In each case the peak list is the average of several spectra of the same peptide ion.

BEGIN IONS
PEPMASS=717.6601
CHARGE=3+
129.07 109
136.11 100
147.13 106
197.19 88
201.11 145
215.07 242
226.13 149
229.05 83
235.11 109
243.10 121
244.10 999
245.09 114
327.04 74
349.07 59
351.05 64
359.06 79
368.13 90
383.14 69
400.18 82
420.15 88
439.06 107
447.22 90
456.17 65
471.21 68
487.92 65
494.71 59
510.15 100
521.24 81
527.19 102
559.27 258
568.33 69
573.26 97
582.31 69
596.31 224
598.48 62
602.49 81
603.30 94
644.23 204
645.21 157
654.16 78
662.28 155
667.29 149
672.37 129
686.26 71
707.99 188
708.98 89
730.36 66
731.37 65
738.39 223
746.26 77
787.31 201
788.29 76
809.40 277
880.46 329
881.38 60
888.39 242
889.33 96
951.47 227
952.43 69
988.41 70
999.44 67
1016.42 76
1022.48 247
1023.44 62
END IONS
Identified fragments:
244.10,y2
559.27,y5
215.07,a2
888.39,y8
644.23,b6-H2O
787.31,y7
662.28,b6
226.13,y2-H2O
672.37,y6
243.10,b2
129.07,y1-H2O
147.13,y1
573.26,b5-H2O or y10-H2O++
889.33,y8 13C
359.06,y3
788.29,y7 13C
1016.42,y9
988.41,b9
568.33,b10++
582.31,y10++
471.21,y4-NH3
999.44,y9-NH3
494.71,b9++
Proposed peptide: ELPHNAPDNM[Oxidation]QTDIAEDPK, 99%
Modifications: oxidation on M10 | Calculated monoisotopic mass: 2149.9586 Da | Cleavages seen: 11 of 18 | Order not fixed by the main ion series: E1-L2, P3-A6, P7-N9, A15-E16

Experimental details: Organism: Zea mays. The data were collected using HCD fragmentation. Fragment masses are of low resolution, good to about 0.5 m/z.